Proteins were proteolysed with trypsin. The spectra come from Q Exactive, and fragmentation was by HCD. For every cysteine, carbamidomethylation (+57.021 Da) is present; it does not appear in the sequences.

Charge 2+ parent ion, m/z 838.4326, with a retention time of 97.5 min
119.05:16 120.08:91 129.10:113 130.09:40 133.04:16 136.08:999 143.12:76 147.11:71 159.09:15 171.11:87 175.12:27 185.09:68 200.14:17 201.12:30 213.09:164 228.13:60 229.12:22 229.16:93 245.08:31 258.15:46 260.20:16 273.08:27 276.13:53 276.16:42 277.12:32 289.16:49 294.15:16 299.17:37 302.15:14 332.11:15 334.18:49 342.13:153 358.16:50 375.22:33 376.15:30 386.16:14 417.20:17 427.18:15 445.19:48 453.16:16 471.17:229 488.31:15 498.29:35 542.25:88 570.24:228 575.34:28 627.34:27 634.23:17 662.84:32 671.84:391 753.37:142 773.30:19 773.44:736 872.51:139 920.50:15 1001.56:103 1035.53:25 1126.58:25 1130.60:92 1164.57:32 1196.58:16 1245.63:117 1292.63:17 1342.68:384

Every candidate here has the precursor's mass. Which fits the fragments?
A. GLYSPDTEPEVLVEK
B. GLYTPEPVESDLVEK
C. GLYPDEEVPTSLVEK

(C)
Matches among the b and y ions: 9 for A, 9 for B and 15 for C.

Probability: 0.99
Fragment ions:
Y immonium 136.08
y7 773.44
y12++ 671.84
y12 1342.68
internal PDEE 471.17
internal PDEEV 570.24
internal PD 213.09
internal PDE 342.13
y13++ 753.37
y8 872.51
y11 1245.63
y1-H2O 129.10
y9 1001.56
y10 1130.60
b2 171.11
a2 143.12
y1 147.11
internal PD-CO 185.09
internal EEV 358.16
b3 334.18
y2-H2O 258.15
y2 276.16
y1-NH3 130.09
internal PTSLV 498.29
y3 375.22
y12-H2O++ 662.84
internal DE 245.08
internal YPD 376.15
internal SL 201.12
y5 575.34
internal PTSLVE 627.34
internal EV 229.12
y4 488.31